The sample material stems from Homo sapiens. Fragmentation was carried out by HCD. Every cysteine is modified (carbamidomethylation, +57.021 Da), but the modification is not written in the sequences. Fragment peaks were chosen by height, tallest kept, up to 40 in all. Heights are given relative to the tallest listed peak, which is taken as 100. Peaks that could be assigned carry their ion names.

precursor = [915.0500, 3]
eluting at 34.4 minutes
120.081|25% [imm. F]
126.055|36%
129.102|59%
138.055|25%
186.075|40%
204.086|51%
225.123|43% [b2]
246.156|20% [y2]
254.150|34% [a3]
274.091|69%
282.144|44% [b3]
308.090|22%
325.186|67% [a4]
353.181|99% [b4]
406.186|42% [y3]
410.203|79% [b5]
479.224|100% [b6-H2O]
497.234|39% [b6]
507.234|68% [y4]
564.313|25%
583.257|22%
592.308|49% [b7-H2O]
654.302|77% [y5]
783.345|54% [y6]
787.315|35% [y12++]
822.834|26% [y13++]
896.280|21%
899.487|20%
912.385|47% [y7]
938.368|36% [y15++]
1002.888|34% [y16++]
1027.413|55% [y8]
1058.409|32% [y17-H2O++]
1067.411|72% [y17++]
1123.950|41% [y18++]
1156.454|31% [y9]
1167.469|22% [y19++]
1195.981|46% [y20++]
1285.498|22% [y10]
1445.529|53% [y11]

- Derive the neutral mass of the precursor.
  It is 2742.128 Da, since (m/z − 1.00728) × 3 gives that value.

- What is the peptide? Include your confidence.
  (pyro)-QLGAGSIEECAAKCEEDEEFTCRA
Probability correct: 99%